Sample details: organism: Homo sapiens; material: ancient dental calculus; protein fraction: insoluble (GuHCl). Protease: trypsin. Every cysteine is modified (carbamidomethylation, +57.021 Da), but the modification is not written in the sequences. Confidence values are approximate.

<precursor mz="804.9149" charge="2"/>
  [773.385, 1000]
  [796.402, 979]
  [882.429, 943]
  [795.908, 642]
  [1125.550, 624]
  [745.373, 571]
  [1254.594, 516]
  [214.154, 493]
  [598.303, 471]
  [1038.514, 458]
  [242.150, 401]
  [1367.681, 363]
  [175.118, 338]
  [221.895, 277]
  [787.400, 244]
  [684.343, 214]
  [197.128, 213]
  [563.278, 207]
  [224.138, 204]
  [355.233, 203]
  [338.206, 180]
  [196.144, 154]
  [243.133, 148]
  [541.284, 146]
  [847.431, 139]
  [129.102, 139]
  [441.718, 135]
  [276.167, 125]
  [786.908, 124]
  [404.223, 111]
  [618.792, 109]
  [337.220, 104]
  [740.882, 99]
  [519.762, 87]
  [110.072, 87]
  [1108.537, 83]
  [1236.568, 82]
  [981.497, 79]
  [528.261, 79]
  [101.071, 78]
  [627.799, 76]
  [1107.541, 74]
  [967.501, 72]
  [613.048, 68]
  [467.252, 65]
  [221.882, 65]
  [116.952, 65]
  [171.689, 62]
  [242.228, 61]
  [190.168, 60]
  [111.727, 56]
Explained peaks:
175.118	y1
276.167	y2
404.223	y3
541.284	y4
598.303	y5
745.373	y6
882.429	y7
441.718	y7^2
981.497	y8
1038.514	y9
519.762	y9^2
1125.550	y10
563.278	y10^2
1254.594	y11
627.799	y11^2
1367.681	y12
684.343	y12^2
740.882	y13^2
242.150	b2
355.233	b3
1107.541	y10-18
618.792	y11-18^2
224.138	b2-18
337.220	b3-18
338.206	b3-17
467.252	b4-17
847.431	b8-17
101.071	a1
214.154	a2
795.908	p-18^2
796.402	p-17^2
243.133	LE internal
110.072	imm. H
1108.537	y10-18 13C
Top hit: QLLESGVHFGHQTR
Probability: 99%
Modifications: none
Formula: C70H109N23O21
Theoretical neutral mass: 1607.8168 Da
Precursor mass error: -1.0 ppm
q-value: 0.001
Observed mass: 1607.815 Da